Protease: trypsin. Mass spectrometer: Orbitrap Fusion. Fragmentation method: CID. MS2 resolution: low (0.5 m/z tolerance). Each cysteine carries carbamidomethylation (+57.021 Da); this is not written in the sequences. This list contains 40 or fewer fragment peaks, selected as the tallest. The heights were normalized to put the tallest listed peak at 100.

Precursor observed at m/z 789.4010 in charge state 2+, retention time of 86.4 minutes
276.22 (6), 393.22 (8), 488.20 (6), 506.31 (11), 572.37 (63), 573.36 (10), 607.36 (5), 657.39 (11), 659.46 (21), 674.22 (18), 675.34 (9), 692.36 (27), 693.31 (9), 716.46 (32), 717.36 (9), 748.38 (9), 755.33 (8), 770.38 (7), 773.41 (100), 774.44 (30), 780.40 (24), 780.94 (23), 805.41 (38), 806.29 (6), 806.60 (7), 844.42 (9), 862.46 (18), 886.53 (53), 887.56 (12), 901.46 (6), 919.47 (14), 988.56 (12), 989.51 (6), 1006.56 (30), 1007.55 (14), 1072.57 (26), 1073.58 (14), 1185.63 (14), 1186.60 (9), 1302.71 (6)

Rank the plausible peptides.
TYQLWLGGSPAQTR
Probability correct: 99%

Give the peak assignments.
276.22 y2, 393.22 b3, 488.20 b4-H2O, 506.31 b4, 572.37 y5, 573.36 y5 iso1, 657.39 y12++, 659.46 y6, 674.22 b5-H2O, 692.36 b5, 693.31 b5 iso1, 716.46 y7, 717.36 y7 iso1, 755.33 y8-H2O, 773.41 y8, 774.44 y8 iso1, 780.40 precursor-H2O++, 805.41 b6, 806.29 b6 iso1, 844.42 b7-H2O, 862.46 b7, 886.53 y9, 887.56 y9 iso1, 901.46 b8-H2O, 919.47 b8, 988.56 b9-H2O, 1006.56 b9, 1007.55 b9 iso1, 1072.57 y10, 1073.58 y10 iso1, 1185.63 y11, 1186.60 y11 iso1, 1302.71 b12

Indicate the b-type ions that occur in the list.
b3, b4, b5, b6, b7, b8, b9 and b12.

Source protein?
Assimilatory sulfite reductase (ferredoxin) (AB1Y20_008650, A0AB34IV53), residues 593 to 606.

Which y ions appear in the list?
y2, y5, y6, y7, y8, y9, y10, y11 and y12.

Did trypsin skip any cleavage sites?
Zero missed sites.